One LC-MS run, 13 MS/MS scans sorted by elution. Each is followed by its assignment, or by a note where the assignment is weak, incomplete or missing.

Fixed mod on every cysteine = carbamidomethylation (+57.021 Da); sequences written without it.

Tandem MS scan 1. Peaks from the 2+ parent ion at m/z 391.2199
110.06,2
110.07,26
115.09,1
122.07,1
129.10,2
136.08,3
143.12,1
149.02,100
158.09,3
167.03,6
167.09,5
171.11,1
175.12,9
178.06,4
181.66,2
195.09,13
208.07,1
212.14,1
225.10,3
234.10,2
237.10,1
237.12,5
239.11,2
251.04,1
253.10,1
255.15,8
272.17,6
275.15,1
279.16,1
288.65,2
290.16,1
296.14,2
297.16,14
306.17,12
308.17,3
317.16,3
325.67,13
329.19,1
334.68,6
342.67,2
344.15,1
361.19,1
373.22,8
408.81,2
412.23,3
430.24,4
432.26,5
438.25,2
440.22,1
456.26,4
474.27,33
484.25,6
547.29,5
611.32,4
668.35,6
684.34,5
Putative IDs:
- LGHLADR (confidence 98%)
Modified residues: none; Chemical formula: C33H56N12O10; Precursor error: +1.3 ppm; Cleavages seen: 5 of 6; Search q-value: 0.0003; Taxon: Mycobacterium tuberculosis; Stretches of unproven order: A5-D6
Assignments:
110.07	H immonium
143.12	a2
158.09	y1-NH3
171.11	b2
175.12	y1
290.16	b3-H2O
297.16	y5-H2O²⁺
306.17	y5²⁺
308.17	b3
325.67	y6-H2O²⁺
334.68	y6²⁺
344.15	y3-NH3
361.19	y3
456.26	y4-H2O
474.27	y4
611.32	y5
668.35	y6

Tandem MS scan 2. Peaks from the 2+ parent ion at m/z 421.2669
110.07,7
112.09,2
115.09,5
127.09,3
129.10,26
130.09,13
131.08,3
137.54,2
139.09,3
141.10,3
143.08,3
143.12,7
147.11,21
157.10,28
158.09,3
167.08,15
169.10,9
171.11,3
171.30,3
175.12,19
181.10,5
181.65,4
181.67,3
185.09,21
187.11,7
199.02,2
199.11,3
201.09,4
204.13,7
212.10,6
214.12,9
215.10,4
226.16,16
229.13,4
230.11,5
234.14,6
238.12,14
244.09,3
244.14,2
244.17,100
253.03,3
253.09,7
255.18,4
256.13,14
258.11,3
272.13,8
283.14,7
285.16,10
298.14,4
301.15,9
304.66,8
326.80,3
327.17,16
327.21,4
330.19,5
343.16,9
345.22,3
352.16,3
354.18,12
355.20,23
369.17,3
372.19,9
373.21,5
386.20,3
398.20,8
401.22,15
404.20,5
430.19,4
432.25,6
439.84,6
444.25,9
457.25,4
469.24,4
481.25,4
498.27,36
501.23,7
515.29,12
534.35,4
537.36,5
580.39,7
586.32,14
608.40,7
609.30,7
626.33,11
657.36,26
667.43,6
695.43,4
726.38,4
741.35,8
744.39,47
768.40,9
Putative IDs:
- AVRPIASK (confidence 90%)
Modified residues: none; Chemical formula: C37H68N12O10; Precursor error: +1.3 ppm; Cleavages seen: 5 of 7; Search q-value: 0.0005; Taxon: Mycobacterium tuberculosis; Stretches of unproven order: A1-V2, P4-I5
Assignments:
112.09	R-NH3 immonium
129.10	y1-H2O
130.09	y1-NH3
143.12	a2
147.11	y1
171.11	b2
234.14	y2
327.21	b3
537.36	b5
580.39	a6
608.40	b6
667.43	a7
695.43	b7

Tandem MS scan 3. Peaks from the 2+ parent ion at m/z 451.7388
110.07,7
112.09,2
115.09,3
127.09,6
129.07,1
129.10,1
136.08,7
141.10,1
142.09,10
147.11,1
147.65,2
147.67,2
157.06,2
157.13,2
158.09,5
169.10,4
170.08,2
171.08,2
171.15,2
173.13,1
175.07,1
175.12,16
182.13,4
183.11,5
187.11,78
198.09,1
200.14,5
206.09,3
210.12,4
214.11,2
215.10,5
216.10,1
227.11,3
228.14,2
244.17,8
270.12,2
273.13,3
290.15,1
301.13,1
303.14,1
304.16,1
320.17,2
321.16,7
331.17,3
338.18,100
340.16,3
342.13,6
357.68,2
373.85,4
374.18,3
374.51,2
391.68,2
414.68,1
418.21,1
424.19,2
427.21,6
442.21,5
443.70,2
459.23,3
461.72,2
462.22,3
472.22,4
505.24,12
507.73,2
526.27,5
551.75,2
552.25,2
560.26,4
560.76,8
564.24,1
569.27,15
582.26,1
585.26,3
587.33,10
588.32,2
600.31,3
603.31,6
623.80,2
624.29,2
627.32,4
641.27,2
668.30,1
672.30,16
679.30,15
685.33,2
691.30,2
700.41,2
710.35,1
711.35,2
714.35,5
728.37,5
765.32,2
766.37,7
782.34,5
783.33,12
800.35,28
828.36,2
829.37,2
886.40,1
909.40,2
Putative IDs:
- SDIGGAVQR (confidence 40%)
- AVGSDLGQR (confidence 40%)
- another sequence or form (confidence 20%)
The fragments do not clearly separate these candidates.
Assignments for the leading candidate:
112.09	R-NH3 immonium
158.09	y1-NH3
175.07	a2
175.12	y1
587.33	y6
700.41	y7
710.35	b8-H2O
Probable co-eluting peptide: QVIAGGDSTVHDR (3+), giving b2 228.14, y2 290.15, y3 427.21, y4 526.27, y5 627.32, y6 714.35, y8 886.40

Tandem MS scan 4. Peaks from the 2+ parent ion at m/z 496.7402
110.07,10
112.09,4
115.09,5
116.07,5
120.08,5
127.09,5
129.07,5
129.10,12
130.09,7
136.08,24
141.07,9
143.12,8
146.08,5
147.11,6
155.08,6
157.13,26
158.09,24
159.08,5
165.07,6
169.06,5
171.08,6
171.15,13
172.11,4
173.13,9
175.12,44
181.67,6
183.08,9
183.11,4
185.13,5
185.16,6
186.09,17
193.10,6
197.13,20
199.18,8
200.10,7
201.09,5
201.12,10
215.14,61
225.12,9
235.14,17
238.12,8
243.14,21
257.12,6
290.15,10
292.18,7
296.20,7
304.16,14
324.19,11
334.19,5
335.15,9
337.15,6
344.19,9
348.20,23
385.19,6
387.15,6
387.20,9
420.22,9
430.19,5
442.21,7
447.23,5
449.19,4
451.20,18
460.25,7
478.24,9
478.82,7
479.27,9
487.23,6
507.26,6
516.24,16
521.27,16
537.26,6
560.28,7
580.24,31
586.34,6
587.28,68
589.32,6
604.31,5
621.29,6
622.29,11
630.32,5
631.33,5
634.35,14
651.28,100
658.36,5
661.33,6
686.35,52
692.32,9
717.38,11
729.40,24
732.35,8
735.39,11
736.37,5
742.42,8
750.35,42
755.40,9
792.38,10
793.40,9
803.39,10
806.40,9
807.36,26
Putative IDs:
- ELVAEM(ox)ER (confidence 99%)
Modified residues: oxidation on M6; Chemical formula: C40H69N11O16S; Precursor error: +1.4 ppm; Cleavages seen: 6 of 7; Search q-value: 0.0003; Taxon: Mycobacterium tuberculosis; Stretches of unproven order: E1-L2
Assignments:
112.09	R-NH3 immonium
158.09	y1-NH3
175.12	y1
215.14	a2
225.12	b2-H2O
243.14	b2
304.16	y2
324.19	b3-H2O
387.20	y3-CH4SO
451.20	y3
516.24	y4-CH4SO
580.24	y4
587.28	y5-CH4SO
651.28	y5
686.35	y6-CH4SO
750.35	y6

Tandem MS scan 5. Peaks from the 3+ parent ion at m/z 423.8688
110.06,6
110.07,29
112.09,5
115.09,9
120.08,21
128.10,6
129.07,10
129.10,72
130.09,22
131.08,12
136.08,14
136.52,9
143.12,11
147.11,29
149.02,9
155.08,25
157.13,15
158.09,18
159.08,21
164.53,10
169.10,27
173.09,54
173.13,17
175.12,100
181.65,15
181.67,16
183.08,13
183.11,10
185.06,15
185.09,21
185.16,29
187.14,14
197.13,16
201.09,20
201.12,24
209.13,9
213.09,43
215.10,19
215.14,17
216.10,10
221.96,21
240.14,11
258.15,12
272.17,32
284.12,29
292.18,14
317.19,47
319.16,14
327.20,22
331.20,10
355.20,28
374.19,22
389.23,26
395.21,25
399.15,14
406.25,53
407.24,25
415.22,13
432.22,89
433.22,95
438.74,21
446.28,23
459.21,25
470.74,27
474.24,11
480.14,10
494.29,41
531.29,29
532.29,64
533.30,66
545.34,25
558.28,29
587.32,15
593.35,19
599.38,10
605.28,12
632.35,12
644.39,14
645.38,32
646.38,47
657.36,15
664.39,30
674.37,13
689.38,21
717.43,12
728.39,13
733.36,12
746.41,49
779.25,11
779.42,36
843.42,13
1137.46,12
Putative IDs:
- VDDPDAVVHM(ox)R (confidence 90%)
Modified residues: oxidation on M10; Chemical formula: C52H84N16O19S; Precursor error: +2.1 ppm; Cleavages seen: 7 of 10; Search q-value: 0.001; Taxon: Mycobacterium tuberculosis; Stretches of unproven order: V1-D2, A6-V7, H9-M10
Assignments:
110.07	H immonium
112.09	R-NH3 immonium
158.09	y1-NH3
175.12	y1
215.10	b2
438.74	y8-CH4SO²⁺
459.21	y3
470.74	y8²⁺
494.29	y4-CH4SO
558.28	y4
593.35	y5-CH4SO
664.39	y6-CH4SO
728.39	y6
779.42	y7-CH4SO
843.42	y7
Probable co-eluting peptide: TGGSILGDK (2+), giving y1 147.11, b2 159.08, b3 216.10, y3 319.16, y7 689.38, y8 746.41

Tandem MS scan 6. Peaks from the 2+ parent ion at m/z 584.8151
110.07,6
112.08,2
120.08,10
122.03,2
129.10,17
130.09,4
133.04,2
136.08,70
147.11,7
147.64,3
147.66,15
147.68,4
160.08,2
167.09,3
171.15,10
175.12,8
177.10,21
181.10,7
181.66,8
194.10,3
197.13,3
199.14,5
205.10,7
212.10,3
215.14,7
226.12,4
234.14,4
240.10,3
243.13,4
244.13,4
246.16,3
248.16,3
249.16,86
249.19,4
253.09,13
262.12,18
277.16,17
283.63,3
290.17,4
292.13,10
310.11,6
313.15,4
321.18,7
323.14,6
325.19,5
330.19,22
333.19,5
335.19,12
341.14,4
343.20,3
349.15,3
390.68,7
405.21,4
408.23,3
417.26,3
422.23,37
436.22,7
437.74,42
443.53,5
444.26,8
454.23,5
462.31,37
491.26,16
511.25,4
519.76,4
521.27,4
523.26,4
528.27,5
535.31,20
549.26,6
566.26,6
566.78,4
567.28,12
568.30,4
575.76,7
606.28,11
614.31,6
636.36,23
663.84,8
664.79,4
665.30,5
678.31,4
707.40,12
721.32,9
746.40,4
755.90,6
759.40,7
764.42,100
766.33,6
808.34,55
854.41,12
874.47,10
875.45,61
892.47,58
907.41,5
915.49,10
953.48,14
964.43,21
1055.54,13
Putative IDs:
- LYQGATISSTK (confidence 99%)
Modified residues: none; Chemical formula: C51H85N13O18; Precursor error: +1.8 ppm; Cleavages seen: 10 of 10; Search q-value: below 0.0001; Taxon: Mycobacterium tuberculosis; Stretches of unproven order: none
Assignments:
129.10	y1-H2O
130.09	y1-NH3
136.08	Y immonium
147.11	y1
197.13	TI-H2O internal
215.14	TI internal
248.16	y2
249.16	a2
277.16	b2
292.13	YQ internal
335.19	y3
343.20	GATI internal
349.15	YQG internal
405.21	b3
422.23	y4
437.74	y9-H2O²⁺
519.76	y10-NH3²⁺
528.27	y10²⁺
535.31	y5
636.36	y6
707.40	y7
746.40	y8-H2O
764.42	y8
874.47	y9-H2O
875.45	y9-NH3
892.47	y9
1055.54	y10

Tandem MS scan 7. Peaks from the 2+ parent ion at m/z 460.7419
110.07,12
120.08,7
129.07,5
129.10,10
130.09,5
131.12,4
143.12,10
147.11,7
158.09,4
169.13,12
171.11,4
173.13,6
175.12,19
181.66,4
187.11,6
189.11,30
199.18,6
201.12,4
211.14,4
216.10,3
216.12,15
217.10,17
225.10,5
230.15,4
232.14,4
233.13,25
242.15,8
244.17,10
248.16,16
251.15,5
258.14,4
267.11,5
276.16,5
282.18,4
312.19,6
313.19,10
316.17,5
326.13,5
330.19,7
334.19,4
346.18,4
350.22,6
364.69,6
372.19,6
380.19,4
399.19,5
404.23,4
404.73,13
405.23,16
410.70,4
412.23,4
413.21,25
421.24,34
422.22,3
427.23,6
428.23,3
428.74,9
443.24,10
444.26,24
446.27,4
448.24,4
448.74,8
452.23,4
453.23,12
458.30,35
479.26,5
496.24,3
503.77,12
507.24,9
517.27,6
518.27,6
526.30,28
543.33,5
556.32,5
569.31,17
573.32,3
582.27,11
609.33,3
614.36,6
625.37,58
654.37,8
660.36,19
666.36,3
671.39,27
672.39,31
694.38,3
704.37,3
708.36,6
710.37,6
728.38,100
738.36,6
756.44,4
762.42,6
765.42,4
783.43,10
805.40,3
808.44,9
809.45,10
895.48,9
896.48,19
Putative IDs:
- M(ox)ISDPLTK (confidence 90%)
Modified residues: oxidation on M1; Chemical formula: C39H69N9O14S; Precursor error: +0.8 ppm; Cleavages seen: 5 of 7; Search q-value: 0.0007; Taxon: Mycobacterium tuberculosis; Stretches of unproven order: M1-I2, P5-L6
Assignments:
129.10	y1-H2O
130.09	y1-NH3
147.11	y1
230.15	y2-H2O
233.13	a2
248.16	y2
399.19	b4-CH4SO
428.74	precursor-CH4SO²⁺
452.23	precursor-NH3²⁺
458.30	y4
573.32	y5
660.36	y6
710.37	b7-CH4SO
Probable co-eluting peptide: AGILQSHGAVPTAR (3+), giving b2 129.07, y1 175.12, b3 242.15, y4 444.26, y5 543.33, y6 614.36, y7 671.39, y8 808.44, y9 895.48

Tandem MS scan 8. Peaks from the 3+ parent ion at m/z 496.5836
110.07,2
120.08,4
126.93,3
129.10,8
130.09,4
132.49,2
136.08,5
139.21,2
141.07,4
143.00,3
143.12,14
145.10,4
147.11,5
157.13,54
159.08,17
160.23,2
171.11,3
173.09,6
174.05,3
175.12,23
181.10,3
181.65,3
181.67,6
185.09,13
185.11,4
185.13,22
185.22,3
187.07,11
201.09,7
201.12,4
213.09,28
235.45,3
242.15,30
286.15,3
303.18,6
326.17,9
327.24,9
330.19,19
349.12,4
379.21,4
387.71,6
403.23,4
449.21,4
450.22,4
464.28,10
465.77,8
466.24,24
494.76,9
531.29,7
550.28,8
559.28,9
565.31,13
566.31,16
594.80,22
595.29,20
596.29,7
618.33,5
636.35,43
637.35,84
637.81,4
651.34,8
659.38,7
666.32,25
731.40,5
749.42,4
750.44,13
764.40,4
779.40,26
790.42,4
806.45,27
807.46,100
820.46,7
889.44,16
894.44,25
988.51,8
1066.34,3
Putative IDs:
- DALAEVDDKQLDR (confidence 99%)
Modified residues: none; Chemical formula: C61H102N18O25; Precursor error: +1.8 ppm; Cleavages seen: 10 of 12; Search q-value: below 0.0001; Taxon: Mycobacterium tuberculosis; Stretches of unproven order: D1-A2, L11-D12
Assignments:
159.08	a2
175.12	y1
187.07	b2
330.19	y5²⁺
387.71	y6²⁺
403.23	y3
494.76	y8²⁺
531.29	y4
550.28	y9-H2O²⁺
559.28	y9²⁺
594.80	y10²⁺
651.34	y11²⁺
659.38	y5
889.44	y7
988.51	y8
Probable co-eluting peptide: ALGIAVYQR (2+), giving b2 185.13, b3 242.15, y2 303.18, y3 466.24, y4 565.31, y5 636.35, y7 806.45

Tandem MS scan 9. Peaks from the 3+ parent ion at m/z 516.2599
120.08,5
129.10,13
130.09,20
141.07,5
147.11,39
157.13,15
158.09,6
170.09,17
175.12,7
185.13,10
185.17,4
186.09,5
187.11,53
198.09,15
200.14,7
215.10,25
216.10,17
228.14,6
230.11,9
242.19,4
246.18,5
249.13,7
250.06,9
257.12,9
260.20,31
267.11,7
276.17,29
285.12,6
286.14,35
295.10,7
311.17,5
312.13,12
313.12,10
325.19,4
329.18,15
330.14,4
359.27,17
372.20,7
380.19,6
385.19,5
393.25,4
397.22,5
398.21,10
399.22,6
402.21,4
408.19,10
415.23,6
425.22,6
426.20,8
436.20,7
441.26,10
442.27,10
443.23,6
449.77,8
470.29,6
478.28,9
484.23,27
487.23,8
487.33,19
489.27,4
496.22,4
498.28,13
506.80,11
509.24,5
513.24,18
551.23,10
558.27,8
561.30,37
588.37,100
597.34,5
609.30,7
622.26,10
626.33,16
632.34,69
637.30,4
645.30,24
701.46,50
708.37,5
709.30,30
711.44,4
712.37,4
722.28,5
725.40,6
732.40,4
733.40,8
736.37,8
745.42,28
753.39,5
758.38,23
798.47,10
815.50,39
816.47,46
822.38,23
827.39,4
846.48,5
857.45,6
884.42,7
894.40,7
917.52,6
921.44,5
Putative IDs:
- NAAQQLVLSADNM(ox)R (confidence 90%)
Modified residues: oxidation on M13; Chemical formula: C62H107N21O23S; Precursor error: +0.6 ppm; Cleavages seen: 11 of 13; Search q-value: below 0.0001; Taxon: Mycobacterium tuberculosis; Stretches of unproven order: N1-A2, N12-M13
Assignments:
158.09	a2
175.12	y1
186.09	b2
257.12	b3
267.11	y4-H2O²⁺
372.20	y3-CH4SO
385.19	b4
436.20	y3
487.23	y4-CH4SO
496.22	b5-NH3
513.24	b5
551.23	y4
558.27	y5-CH4SO
609.30	b6-NH3
622.26	y5
626.33	b6
645.30	y6-CH4SO
708.37	b7-NH3
709.30	y6
725.40	b7
758.38	y7-CH4SO
822.38	y7
857.45	y8-CH4SO
921.44	y8
Probable co-eluting peptide: GGTNLTQVLK (2+), giving y1 147.11, b3 216.10, y2 260.20, b4 330.14, y3 359.27, b5 443.23, y4 487.33, y5 588.37, y6 701.46, y7 815.50

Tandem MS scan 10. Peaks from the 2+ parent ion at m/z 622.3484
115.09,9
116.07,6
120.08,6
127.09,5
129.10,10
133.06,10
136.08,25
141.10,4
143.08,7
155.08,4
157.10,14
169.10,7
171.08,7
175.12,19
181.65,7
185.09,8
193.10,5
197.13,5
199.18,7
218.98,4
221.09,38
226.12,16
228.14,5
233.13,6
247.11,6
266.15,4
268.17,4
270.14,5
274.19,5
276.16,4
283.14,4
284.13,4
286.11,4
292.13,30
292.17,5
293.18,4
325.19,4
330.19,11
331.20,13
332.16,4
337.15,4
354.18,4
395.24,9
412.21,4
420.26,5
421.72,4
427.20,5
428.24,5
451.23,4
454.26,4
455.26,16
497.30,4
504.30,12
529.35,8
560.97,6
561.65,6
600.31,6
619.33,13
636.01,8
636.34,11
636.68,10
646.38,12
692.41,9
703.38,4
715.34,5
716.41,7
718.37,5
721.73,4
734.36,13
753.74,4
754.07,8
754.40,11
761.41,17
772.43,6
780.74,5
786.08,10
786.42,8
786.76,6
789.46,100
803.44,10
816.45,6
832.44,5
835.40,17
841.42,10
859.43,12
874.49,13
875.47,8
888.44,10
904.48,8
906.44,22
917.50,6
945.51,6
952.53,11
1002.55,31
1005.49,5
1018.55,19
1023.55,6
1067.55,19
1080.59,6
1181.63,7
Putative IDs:
- AAVGALDGSLLEK (confidence 90%)
Modified residues: none; Chemical formula: C54H94N14O19; Precursor error: +0.2 ppm; Cleavages seen: 6 of 12; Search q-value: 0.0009; Taxon: Mycobacterium tuberculosis; Stretches of unproven order: G4-A5, G8-L11, E12-K13
Assignments:
115.09	a2
129.10	y1-H2O
143.08	b2
276.16	y2
646.38	y6
761.41	y7
874.49	y8
1002.55	y10
Probable co-eluting peptide: YGAYPYAIAVR (2+), giving y1 175.12, b2 221.09, y2 274.19, b3 292.13, y5 529.35, y6 692.41, y7 789.46, y8 952.53, y10 1080.59

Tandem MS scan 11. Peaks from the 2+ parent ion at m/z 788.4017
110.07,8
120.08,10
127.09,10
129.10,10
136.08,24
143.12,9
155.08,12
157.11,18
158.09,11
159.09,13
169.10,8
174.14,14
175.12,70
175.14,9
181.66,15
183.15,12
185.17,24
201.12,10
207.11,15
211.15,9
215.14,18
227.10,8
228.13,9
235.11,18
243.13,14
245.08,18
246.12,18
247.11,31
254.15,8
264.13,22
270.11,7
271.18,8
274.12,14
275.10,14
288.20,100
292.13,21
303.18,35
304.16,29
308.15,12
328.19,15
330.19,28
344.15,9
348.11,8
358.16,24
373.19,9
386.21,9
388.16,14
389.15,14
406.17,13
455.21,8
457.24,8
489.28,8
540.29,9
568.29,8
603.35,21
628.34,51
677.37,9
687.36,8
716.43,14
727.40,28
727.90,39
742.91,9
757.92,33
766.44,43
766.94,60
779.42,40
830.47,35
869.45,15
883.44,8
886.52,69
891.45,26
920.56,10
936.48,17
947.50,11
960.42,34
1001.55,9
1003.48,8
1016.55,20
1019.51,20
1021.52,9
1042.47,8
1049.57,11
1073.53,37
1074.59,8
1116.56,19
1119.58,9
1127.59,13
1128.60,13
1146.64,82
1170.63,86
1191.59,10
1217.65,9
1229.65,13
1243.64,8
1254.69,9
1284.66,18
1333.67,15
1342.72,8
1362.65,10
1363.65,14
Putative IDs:
- QYNPGWNLSIDLR (confidence 99%)
Modified residues: none; Chemical formula: C71H106N20O21; Precursor error: +3.0 ppm; Cleavages seen: 8 of 12; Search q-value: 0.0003; Taxon: Mycobacterium tuberculosis; Stretches of unproven order: Q1-Y2, P4-G5, S9-D11
Assignments:
136.08	Y immonium
157.11	y1-H2O
158.09	y1-NH3
159.09	W immonium
175.12	y1
264.13	a2
271.18	y2-NH3
274.12	b2-H2O
275.10	b2-NH3
288.20	y2
292.13	b2
388.16	b3-H2O
389.15	b3-NH3
406.17	b3
455.21	NPGW internal
603.35	y5
716.43	y6
830.47	y7
1016.55	y8
1042.47	b9-H2O
1170.63	y10
1284.66	y11

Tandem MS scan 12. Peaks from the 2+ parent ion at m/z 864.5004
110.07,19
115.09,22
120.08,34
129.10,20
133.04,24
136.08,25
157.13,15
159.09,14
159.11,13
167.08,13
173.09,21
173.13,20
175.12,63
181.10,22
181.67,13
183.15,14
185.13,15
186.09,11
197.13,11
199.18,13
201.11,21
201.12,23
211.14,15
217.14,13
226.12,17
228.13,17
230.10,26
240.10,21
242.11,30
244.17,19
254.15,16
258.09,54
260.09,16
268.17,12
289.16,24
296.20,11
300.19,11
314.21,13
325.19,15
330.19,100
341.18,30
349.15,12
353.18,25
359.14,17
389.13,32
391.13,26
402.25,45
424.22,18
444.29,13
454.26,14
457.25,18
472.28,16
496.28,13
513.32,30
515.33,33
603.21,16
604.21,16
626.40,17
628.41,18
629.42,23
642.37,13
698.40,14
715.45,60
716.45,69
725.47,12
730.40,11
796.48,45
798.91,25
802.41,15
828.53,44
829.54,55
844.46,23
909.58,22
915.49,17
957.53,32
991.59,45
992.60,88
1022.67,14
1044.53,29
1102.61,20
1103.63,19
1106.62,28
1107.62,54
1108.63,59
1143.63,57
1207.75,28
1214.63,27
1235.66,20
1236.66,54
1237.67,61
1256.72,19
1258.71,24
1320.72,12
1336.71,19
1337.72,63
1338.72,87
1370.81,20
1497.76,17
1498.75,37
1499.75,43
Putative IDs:
- TASVLISVLNATNLSPK (confidence 90%)
Modified residues: none; Chemical formula: C76H134N20O25; Precursor error: +1.9 ppm; Cleavages seen: 8 of 16; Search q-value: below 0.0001; Taxon: Mycobacterium tuberculosis; Stretches of unproven order: T1-A2, S3-L5, S7-V8, A11-N13, L14-S15, P16-K17
Assignments:
129.10	y1-H2O
173.09	b2
242.11	b3-H2O
244.17	y2
341.18	b4-H2O
444.29	y4
454.26	b5-H2O
472.28	b5
730.40	y7
844.46	y8
957.53	y9
1143.63	y11
1256.72	y12
Probable co-eluting peptide: MPCTEDYLSLILNR (2+), giving y1 175.12, y2 289.16, b3 389.13, y3 402.25, y4 515.33, y5 628.41, y6 715.45, y7 828.53, y8 991.59, y9 1106.62, y10 1235.66, y11 1336.71

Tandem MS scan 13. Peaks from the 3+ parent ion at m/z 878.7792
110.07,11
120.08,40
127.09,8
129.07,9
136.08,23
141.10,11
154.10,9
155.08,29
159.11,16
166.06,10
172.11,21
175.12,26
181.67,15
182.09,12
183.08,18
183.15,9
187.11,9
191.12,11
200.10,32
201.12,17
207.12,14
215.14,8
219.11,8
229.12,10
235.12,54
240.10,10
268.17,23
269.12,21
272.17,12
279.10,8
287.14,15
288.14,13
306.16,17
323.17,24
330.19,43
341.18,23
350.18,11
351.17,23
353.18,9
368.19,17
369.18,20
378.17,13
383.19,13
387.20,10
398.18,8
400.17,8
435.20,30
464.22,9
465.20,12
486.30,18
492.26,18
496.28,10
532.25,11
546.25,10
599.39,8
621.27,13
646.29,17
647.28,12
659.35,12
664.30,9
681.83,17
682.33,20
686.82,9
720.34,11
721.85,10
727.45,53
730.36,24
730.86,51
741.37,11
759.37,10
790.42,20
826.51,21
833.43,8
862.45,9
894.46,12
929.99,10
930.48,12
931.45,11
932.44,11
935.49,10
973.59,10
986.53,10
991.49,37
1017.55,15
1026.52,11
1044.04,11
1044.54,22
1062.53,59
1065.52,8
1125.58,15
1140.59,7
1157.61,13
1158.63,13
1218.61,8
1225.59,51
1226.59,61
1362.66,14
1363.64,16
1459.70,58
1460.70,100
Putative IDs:
- QASVYDIATLLPHYAGTLVADEMR (confidence 99%)
Modified residues: none; Chemical formula: C117H184N30O37S; Precursor error: -0.1 ppm; Cleavages seen: 14 of 23; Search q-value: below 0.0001; Taxon: Mycobacterium tuberculosis; Stretches of unproven order: Q1-A2, V4-D6, I7-L10, Y14-A15, G16-T17, A20-D21
Assignments:
110.07	H immonium
136.08	Y immonium
172.11	a2
175.12	y1
182.09	b2-H2O
183.08	b2-NH3
200.10	b2
269.12	b3-H2O
287.14	b3
306.16	y2
368.19	b4-H2O
369.18	b4-NH3
378.17	VYD internal
398.18	PHY internal
435.20	y3
465.20	SVYD internal
532.25	b5-NH3
621.27	y5
646.29	b6-H2O
647.28	b6-NH3
664.30	b6
681.83	y12²⁺
682.33	y12²⁺+i
720.34	y6
721.85	y13-NH3²⁺
730.36	y13²⁺
759.37	b7-H2O
833.43	y7
931.45	b9-H2O
932.44	b9-NH3
991.49	y9
1044.54	b10-H2O
1062.53	b10
1157.61	b11-H2O
1158.63	b11-NH3
1225.59	y11
1226.59	y11+i
1362.66	y12
1459.70	y13
1460.70	y13+i
Probable co-eluting peptide: MTGM(ox)NPDFFTDDEFFVGALPTLR (3+), giving y4 486.30, y5 599.39, y7 727.45, y8 826.51, y9 973.59

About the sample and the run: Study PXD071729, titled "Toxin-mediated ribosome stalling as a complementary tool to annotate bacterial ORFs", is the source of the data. Sample source (organism): Mycobacterium tuberculosis H37Rv. Proteins were digested with trypsin. Which instrument? Orbitrap Eclipse.